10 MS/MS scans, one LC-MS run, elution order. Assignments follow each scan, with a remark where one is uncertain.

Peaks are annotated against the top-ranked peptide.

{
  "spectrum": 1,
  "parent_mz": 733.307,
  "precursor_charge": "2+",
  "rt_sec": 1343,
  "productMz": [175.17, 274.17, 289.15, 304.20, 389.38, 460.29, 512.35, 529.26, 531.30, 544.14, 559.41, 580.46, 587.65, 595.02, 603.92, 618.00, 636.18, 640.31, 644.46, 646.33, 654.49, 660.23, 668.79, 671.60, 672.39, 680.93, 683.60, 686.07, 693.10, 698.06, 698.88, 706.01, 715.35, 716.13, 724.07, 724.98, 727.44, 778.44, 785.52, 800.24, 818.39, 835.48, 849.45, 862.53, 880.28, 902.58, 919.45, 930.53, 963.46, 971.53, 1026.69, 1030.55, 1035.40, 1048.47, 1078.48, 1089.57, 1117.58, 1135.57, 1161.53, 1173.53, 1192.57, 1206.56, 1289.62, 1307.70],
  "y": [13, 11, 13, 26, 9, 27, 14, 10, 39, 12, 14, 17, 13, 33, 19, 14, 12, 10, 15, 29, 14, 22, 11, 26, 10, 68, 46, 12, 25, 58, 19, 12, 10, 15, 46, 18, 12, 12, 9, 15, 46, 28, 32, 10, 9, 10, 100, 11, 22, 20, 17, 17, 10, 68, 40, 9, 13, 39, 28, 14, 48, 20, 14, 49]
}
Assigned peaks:
mz,ion
175.17,y1
460.29,y4
531.30,y5
646.33,y6
818.39,y7
919.45,y8
1048.47,y9
1135.57,y10
1192.57,y11
1307.70,y12
654.49,y12^2
274.17,b3
680.93,y13-H2O^2
529.26,b6-H2O
1035.40,a11
724.07,parent-H2O^2
Sequences that fit:
#1 SADGSETD[Carbamidomethyl]DAGLDR: 70%
#2 SADGSETDD[Carbamidomethyl]AGLDR: 5%
#3 another sequence or form: 25%
The fragments leave the site open.

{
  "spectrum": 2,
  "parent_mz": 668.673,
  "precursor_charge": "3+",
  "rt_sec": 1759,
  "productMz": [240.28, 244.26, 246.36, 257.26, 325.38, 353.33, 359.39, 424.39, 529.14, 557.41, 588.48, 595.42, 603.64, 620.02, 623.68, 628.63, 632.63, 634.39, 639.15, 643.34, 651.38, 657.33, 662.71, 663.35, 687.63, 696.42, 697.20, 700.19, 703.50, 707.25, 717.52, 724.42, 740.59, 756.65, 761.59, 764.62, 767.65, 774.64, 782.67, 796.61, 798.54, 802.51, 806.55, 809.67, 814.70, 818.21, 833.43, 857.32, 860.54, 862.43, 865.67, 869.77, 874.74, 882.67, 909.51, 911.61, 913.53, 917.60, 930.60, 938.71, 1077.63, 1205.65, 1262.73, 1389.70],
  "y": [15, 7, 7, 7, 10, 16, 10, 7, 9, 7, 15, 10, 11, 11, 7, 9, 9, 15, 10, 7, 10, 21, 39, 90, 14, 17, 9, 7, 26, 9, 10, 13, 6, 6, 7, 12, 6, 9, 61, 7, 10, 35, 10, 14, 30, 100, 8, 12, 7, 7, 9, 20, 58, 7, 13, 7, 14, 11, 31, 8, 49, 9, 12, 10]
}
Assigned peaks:
mz,ion
246.36,y2
359.39,y3
588.48,y5
703.50,y6
802.51,y7
930.60,y8
1077.63,y9
1205.65,y10
603.64,y10^2
1262.73,y11
696.42,y12^2
782.67,y13^2
818.21,y14^2
874.74,y15^2
938.71,y16^2
257.26,b2
651.38,b11^2
913.53,y8-NH3
687.63,y12-H2O^2
865.67,y15-H2O^2
353.33,b3-NH3
424.39,b4-NH3
724.42,b6-H2O
909.51,b8-H2O
814.70,b14-H2O^2
662.71,parent-H2O^3
Sequences that fit:
#1 QQIAD[Carbamidomethyl]EGKFQVDNDLVK: 75%
#2 another sequence or form: 25%

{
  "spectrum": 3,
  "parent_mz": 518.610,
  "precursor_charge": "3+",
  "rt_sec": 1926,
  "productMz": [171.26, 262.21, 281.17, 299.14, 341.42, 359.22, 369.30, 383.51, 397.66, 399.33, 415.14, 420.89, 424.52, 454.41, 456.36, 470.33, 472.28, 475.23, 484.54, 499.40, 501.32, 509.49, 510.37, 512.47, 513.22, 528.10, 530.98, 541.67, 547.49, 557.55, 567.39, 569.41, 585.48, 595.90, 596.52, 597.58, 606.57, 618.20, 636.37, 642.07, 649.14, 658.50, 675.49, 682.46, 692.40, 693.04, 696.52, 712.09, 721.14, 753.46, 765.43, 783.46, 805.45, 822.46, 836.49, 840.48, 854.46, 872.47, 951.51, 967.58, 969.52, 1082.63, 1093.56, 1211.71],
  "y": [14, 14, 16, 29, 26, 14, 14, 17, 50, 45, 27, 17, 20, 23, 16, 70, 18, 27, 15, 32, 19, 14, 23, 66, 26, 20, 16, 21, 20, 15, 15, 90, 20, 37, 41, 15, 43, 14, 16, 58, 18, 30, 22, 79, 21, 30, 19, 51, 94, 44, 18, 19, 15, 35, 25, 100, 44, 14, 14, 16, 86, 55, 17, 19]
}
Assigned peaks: none
Sequences that fit: unidentified

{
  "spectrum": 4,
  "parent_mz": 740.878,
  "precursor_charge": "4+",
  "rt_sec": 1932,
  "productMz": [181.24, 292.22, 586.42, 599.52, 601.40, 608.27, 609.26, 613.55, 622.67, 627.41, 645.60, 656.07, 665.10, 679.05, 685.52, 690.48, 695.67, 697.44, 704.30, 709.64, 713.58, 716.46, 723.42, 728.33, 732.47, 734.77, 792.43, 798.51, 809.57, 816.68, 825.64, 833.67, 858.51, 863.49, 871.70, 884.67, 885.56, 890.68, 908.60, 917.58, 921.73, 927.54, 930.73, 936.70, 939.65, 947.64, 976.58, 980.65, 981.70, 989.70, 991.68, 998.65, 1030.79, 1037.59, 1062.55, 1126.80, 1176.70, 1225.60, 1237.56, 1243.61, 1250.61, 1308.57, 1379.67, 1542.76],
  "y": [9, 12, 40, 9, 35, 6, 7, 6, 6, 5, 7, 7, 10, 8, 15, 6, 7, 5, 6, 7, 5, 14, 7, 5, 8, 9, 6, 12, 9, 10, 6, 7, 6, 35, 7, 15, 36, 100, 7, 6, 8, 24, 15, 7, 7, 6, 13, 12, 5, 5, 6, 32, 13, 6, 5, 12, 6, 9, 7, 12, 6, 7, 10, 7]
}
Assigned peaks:
mz,ion
586.42,y6
685.52,y7
798.51,y8
885.56,y9
998.65,y10
1126.80,y11
645.60,y12^2
816.68,y16^2
930.73,y18^2
1030.79,y20^2
292.22,b2
665.10,b13^2
917.58,b18^2
921.73,y18-H2O^2
908.60,b18-H2O^2
Sequences that fit:
#1 YQGGDNAGHTVVEGGVEYKLSLVPSGAVR with an M+1 precursor: 90%

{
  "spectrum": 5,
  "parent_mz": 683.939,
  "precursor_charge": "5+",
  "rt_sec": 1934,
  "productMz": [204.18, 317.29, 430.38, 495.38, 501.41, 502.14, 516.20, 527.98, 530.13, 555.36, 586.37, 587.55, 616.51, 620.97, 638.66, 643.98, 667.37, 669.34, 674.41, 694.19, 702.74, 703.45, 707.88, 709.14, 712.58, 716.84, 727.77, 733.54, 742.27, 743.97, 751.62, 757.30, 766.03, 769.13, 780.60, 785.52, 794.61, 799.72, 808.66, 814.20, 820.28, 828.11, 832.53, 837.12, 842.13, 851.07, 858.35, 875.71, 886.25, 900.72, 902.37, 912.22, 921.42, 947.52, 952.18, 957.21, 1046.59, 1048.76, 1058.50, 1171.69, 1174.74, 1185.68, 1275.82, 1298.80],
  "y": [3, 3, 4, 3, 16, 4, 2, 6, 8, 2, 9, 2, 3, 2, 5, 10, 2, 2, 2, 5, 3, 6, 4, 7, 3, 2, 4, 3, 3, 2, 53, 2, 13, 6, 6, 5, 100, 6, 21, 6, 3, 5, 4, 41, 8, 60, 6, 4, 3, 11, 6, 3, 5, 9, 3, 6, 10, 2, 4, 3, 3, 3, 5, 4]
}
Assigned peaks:
mz,ion
204.18,y2
317.29,y3
430.38,y4
616.51,y6
703.45,y7
832.53,y8
947.52,y9
1046.59,y10
1174.74,y11
1275.82,y12
751.62,y14^2
808.66,y15^2
820.28,b8
921.42,b9
1058.50,b10
1171.69,b11
643.98,b12^2
766.03,b14^2
794.61,b15^2
851.07,b16^2
900.72,b17^2
586.37,b6 or b11^2
Sequences that fit:
#1 GARGEDAYTHLDEDGLVNPETKVDESSVLLGK with an M+1 precursor: 98%

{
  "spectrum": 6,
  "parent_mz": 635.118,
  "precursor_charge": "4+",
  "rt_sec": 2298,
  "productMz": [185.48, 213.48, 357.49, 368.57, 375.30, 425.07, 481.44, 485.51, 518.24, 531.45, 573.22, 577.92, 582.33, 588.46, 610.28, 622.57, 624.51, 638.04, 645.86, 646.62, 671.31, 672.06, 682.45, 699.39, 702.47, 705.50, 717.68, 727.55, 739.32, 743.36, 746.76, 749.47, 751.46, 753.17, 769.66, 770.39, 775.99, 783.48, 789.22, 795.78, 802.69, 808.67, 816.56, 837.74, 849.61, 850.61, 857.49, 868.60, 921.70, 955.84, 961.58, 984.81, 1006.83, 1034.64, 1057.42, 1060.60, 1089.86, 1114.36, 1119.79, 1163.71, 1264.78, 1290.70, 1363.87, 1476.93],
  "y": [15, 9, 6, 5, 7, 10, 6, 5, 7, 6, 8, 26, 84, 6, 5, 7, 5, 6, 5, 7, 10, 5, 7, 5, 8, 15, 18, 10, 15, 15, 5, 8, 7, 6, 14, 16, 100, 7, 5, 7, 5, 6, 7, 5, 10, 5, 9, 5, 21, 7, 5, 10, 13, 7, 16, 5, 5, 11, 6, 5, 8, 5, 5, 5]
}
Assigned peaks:
mz,ion
357.49,y3
485.51,y4
622.57,y5
368.57,y6^2
1034.64,y9
1163.71,y10
1264.78,y11
1363.87,y12
682.45,y12^2
1476.93,y13
739.32,y13^2
857.49,y15^2
1006.83,y18^2
1057.42,y19^2
705.50,y19^3
1114.36,y20^2
213.48,b2
582.33,b6
961.58,b9
481.44,b9^2
1060.60,b10
808.67,b15^2
727.55,b20^3
717.68,y6-H2O
769.66,y21-H2O^3
743.36,y20^3 or b14-H2O^2
921.70,y8 or y16^2
Sequences that fit:
#1 VLPNTGLEHVIVTEIADLHKPLK with an M+1 precursor: 99%

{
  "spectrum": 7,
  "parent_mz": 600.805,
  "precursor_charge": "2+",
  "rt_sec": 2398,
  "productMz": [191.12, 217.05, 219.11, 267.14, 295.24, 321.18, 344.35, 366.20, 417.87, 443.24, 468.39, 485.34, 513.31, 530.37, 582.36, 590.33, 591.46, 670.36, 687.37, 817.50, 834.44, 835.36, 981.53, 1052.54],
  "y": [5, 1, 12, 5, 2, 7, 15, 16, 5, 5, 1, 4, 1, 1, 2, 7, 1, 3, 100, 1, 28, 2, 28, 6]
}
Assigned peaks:
mz,ion
443.24,y5
590.33,y6
687.37,y7
344.35,y7^2
834.44,y8
417.87,y8^2
981.53,y9
1052.54,y10
219.11,b2
366.20,b3
513.31,b4
670.36,y7-NH3
191.12,a2
485.34,a4
591.46,y6 isotope
835.36,y8 isotope
Sequences that fit:
#1 FAFFPFGGGPR with an M+1 precursor: 99%

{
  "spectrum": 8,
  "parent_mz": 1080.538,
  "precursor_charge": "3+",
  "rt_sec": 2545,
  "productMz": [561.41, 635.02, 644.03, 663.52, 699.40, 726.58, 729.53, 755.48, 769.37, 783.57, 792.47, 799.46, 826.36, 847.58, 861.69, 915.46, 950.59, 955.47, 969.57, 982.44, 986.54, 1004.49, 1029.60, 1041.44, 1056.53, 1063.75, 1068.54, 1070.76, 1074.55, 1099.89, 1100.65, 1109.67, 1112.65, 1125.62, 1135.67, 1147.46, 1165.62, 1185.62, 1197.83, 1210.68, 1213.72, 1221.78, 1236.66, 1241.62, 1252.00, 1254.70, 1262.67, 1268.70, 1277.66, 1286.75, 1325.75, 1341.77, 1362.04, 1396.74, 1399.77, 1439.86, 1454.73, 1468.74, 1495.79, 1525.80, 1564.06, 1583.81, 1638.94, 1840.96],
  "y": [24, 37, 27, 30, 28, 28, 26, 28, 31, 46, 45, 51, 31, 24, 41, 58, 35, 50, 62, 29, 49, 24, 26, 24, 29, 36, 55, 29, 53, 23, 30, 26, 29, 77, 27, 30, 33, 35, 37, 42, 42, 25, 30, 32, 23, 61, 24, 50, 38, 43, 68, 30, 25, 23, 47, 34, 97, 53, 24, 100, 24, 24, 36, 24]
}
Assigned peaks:
mz,ion
561.41,y5
755.48,y6
826.36,y7
955.47,y8
1068.54,y9
1125.62,y10
1254.70,y11
1325.75,y12
663.52,y12^2
1454.73,y13
1525.80,y14
1638.94,y15
1840.96,y17
1564.06,y29^2
799.46,b7
969.57,b9
1056.53,b10
1185.62,b11
1286.75,b12
644.03,b12^2
1399.77,b13
1236.66,y11-H2O
1268.70,b12-H2O
1583.81,b15-H2O
792.47,b15-H2O^2
1074.55,parent-H2O^3
Sequences that fit:
#1 LDRDALDGLSETITTLAEAEGLEAH[Carbamidomethyl]AESVR: 70%
#2 LDRDALDGLSETITTLAEAEGLEAHAE[Carbamidomethyl]SVR: 10%
#3 another sequence or form: 20%
The fragments leave the site open.

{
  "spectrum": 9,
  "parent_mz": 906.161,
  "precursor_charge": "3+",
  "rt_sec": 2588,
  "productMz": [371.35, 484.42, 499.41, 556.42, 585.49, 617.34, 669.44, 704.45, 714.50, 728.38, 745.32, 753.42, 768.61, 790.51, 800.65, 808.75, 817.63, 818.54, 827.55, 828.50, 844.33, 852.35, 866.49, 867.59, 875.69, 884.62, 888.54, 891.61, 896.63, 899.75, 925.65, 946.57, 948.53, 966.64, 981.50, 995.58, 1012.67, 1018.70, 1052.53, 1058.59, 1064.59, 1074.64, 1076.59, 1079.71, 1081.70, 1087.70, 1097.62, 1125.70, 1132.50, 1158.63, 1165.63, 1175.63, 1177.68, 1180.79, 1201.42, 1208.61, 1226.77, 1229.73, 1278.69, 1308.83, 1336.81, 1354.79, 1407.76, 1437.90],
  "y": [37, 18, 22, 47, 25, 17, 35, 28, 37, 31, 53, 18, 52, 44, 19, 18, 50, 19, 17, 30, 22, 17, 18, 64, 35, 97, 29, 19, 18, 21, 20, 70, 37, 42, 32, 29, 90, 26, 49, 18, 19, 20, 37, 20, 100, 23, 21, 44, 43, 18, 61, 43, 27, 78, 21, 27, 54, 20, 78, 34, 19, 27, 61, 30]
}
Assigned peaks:
mz,ion
499.41,y5
556.42,y6
669.44,y7
867.59,y9
966.64,y10
1081.70,y11
1180.79,y12
1308.83,y13
1437.90,y14
925.65,y18^2
1132.50,y22^2
753.42,b7
866.49,b8
981.50,b9
1052.53,b10
1165.63,b11
1278.69,b12
1407.76,b13
704.45,b13^2
875.69,b16^2
1064.59,y11-NH3
617.34,b17^3 or y18^3
768.61,y8 or b14^2
Sequences that fit:
#1 SVEHGNELDALLEKVDVVVLGPGLGR with an M+1 precursor: 99%

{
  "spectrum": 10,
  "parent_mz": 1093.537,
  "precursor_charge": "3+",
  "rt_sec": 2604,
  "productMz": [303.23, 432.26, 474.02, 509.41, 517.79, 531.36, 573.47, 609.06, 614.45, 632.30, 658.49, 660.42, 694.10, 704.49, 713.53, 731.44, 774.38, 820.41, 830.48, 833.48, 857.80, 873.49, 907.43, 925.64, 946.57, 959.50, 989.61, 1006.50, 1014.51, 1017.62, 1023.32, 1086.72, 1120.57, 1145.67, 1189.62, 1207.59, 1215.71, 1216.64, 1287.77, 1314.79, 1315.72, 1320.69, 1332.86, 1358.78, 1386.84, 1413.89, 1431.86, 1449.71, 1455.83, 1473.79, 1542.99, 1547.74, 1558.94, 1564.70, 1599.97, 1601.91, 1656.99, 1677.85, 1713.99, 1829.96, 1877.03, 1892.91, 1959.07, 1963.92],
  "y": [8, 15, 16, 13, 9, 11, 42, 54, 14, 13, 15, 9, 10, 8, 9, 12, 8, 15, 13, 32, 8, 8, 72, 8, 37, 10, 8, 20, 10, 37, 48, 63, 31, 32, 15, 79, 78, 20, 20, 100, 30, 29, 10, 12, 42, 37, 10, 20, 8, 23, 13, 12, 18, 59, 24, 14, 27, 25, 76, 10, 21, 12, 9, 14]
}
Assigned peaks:
mz,ion
303.23,y2
432.26,y3
531.36,y4
660.42,y5
820.41,y6
907.43,y7
1006.50,y8
1120.57,y9
1207.59,y10
1320.69,y11
1449.71,y12
1564.70,y13
1677.85,y14
1892.91,y16
1963.92,y17
704.49,b5
833.48,b6
946.57,b7
474.02,b7^2
1017.62,b8
509.41,b8^2
1145.67,b9
573.47,b9^2
609.06,b10^2
658.49,b11^2
1386.84,b12
694.10,b12^2
1473.79,b13
1601.91,b14
857.80,b15^2
1829.96,b16
1959.07,b17
1189.62,y10-H2O
1547.74,y13-NH3
830.48,y14-H2O^2
1455.83,b13-H2O
989.61,a8
1287.77,a11
1358.78,a12
Sequences that fit:
#1 YLRD[Carbamidomethyl]VEIAQAVASQIDELSNVSC[Carbamidomethyl]EVEQR: 30%
#2 [Carbamidomethyl]-YLRDVEIAQAVASQIDELSNVSC[Carbamidomethyl]EVEQR: 25%
#3 YLRDVE[Carbamidomethyl]IAQAVASQIDELSNVSC[Carbamidomethyl]EVEQR: 10%
#4 another sequence or form: 35%
The fragments leave the site open.

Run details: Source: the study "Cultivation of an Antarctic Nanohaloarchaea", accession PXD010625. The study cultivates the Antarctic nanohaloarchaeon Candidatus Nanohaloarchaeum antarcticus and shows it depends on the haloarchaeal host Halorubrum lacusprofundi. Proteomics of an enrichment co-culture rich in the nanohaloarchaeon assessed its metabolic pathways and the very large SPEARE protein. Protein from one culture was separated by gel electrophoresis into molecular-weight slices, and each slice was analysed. Recorded for this sample: run type: fraction series; organism: Candidatus Nanohaloarchaeum antarcticus with Halorubrum lacusprofundi (enrichment co-culture); material: cells (whole cell protein extract); extract: SDS-PAGE gel slice, in-gel trypsin digest; fraction: gel slice 52-95 kDa. Protease used: trypsin. Run on Orbitrap Fusion Lumos. Fragment masses are of low resolution, good to about 0.5 m/z.